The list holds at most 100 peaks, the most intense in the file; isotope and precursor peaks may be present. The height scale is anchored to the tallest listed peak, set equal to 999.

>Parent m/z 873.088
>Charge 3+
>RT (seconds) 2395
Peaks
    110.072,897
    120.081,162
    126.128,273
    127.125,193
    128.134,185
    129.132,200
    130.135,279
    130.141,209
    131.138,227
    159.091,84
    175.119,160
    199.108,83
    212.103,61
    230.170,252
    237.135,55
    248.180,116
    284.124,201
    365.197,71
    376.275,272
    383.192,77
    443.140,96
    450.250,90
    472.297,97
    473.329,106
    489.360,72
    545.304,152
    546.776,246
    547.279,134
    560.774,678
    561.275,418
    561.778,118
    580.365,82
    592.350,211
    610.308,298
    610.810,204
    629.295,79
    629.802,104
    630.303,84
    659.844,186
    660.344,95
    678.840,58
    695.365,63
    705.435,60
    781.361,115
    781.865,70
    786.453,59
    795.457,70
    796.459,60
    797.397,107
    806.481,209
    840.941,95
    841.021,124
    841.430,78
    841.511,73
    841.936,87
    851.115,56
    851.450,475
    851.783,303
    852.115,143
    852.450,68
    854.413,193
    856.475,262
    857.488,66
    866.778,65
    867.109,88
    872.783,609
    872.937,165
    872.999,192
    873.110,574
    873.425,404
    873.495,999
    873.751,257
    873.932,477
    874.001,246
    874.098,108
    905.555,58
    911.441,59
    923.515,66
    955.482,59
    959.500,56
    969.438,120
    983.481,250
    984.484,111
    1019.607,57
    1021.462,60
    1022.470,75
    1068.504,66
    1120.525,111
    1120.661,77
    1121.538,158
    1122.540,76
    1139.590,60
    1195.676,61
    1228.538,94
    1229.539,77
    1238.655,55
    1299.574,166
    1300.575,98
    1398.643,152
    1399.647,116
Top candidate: (tmt)-FEAYGWHVVAC(cam)VDGHDAEAVR (secure)
Mods: a TMT 6/10/11-plex tag on the N-terminus and carbamidomethylation on C11; Chemical formula: C114[13C]4H170N31[15N]O34S; Intensity explained: 41%; Protein match: Transketolase (tkt, A0A6P1ZK50); Position in protein: 208-228
Fragment matches:
110.072  imm H
120.081  imm F
126.128  reporter ion
127.125  reporter ion
128.134  reporter ion
129.132  reporter ion
130.135  reporter ion
130.141  reporter ion
131.138  reporter ion
159.091  imm W
175.119  y1
230.170  whole tag
545.304  y5
560.774  b7^2
561.275  b7^2 isotope
561.778  b7^2 2nd isotope
610.308  b8^2
610.810  b8^2 isotope
659.844  b9^2
660.344  b9^2 isotope
695.365  b10^2
797.397  b5
854.413  y8
955.482  a6
969.438  y9
983.481  b6
984.484  b6 isotope
1068.504  y10
1228.538  y11
1229.539  y11 isotope
1299.574  y12
1300.575  y12 isotope
1398.643  y13
1399.647  y13 isotope

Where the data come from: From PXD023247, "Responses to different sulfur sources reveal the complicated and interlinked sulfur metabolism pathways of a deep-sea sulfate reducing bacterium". The sample originates from Oceanidesulfovibrio marinus. Conditions of this sample: run type: fraction series; strain: CS1; material: cells. Digest: trypsin. Fragmentation: HCD; instrument: Q Exactive Plus.